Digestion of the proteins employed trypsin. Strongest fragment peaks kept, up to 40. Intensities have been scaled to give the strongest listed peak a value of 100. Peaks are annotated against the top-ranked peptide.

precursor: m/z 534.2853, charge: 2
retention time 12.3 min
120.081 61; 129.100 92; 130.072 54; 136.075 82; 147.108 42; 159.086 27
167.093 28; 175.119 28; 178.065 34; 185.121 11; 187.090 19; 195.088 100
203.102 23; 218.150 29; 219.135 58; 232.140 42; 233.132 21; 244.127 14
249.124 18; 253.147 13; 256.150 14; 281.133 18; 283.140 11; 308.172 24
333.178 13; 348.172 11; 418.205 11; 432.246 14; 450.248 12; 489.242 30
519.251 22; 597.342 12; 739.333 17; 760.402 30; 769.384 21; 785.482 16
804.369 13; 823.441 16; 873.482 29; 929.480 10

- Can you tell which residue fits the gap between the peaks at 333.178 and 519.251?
  The peaks are 186.073 apart, matching tryptophan (W) with residue mass 186.079.

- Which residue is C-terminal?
  Lysine, K.

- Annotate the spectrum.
  y2 at 218.150, y3 at 333.178, y4 at 519.251, y7 at 760.402, y8 at 873.482, b2 at 195.088, b3 at 308.172, b5 at 450.248, a2 at 167.093

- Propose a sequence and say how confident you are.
  1. GHLAAVWDAK, probability 0.99

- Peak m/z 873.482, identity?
  The signal at m/z 873.482 is annotated y8: the last 8 residues (LAAVWDAK), charge 1+.

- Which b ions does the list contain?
  b2, b3 and b5.

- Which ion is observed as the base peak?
  The ion at m/z 195.088 is b2, corresponding to the first 2 residues (GH), charge 1+.

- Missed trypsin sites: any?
  Missed cleavages: none.